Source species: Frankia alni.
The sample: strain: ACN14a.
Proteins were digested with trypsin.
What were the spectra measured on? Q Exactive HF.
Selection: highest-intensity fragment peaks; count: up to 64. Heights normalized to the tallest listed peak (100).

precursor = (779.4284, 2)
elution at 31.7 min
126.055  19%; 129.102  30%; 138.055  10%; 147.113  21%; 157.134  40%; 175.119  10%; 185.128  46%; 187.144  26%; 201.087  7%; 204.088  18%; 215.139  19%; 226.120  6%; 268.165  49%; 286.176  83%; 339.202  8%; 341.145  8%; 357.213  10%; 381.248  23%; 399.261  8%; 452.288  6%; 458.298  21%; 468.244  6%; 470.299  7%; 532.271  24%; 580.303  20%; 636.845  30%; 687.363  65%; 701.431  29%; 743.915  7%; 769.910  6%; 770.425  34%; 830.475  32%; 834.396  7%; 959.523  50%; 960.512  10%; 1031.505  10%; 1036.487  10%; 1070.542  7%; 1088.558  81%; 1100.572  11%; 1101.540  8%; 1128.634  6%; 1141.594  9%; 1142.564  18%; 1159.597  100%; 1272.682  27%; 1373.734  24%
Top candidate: ALTLAEEESRPTLK
How sure: confident
Modifications: none
Formula: C67H116N18O24
Theoretical neutral mass: 1556.8410 Da
Share of listed intensity explained: 83%
Source protein: Small ribosomal subunit protein uS9 (rpsI, Q0RRN8)
Organism: Frankia alni
Observed mass: 1556.842 Da
Residues whose order the peaks leave open: S9-R10, P11-L13
Peak identities: 147.11: y1 | 458.30: y4 | 701.43: y6 | 830.48: y7 | 959.52: y8 | 1088.56: y9 | 1159.60: y10 | 580.30: y10^2+ | 1272.68: y11 | 636.85: y11^2+ | 1373.73: y12 | 687.36: y12^2+ | 743.92: y13^2+ | 185.13: b2 | 286.18: b3 | 399.26: b4 | 470.30: b5 | 129.10: y1-H2O | 1070.54: y9-H2O | 1141.59: y10-H2O | 1142.56: y10-NH3 | 268.17: b3-H2O | 381.25: b4-H2O | 452.29: b5-H2O | 157.13: a2 | 770.43: p-H2O^2+ | 187.14: int(LT-CO) | 201.09: int(AE) | 215.14: int(LT)